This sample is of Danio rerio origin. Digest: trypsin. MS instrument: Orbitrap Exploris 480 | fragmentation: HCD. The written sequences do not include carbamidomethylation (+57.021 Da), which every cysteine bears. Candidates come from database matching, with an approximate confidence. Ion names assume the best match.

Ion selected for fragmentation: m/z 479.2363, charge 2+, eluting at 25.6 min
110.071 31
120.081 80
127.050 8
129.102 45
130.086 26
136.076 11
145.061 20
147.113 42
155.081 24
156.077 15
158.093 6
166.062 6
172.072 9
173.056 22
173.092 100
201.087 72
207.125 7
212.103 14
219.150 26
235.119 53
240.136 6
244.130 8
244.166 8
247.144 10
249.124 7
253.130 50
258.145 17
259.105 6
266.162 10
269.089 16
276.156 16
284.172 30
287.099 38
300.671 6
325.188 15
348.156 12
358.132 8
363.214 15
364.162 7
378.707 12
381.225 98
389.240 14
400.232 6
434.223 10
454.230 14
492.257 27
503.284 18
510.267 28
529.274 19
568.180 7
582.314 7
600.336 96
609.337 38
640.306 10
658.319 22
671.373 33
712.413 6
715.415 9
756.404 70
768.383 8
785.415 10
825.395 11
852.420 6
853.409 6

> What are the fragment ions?
y1 at 147.113, y2 at 276.156, y3 at 389.240, y4 at 503.284, y5 at 600.336, y5^2 at 300.671, y6 at 671.373, y7 at 785.415, b2 at 173.056, b3 at 287.099, b4 at 358.132, y1-H2O at 129.102, y1-NH3 at 130.086, y2-H2O at 258.145, y7-NH3 at 768.383, b3-H2O at 269.089, a2 at 145.061, a3 at 259.105, internal PNL at 325.188, internal PNLE at 454.230

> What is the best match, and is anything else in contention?
DGNAPNLEK
Confidence: 99%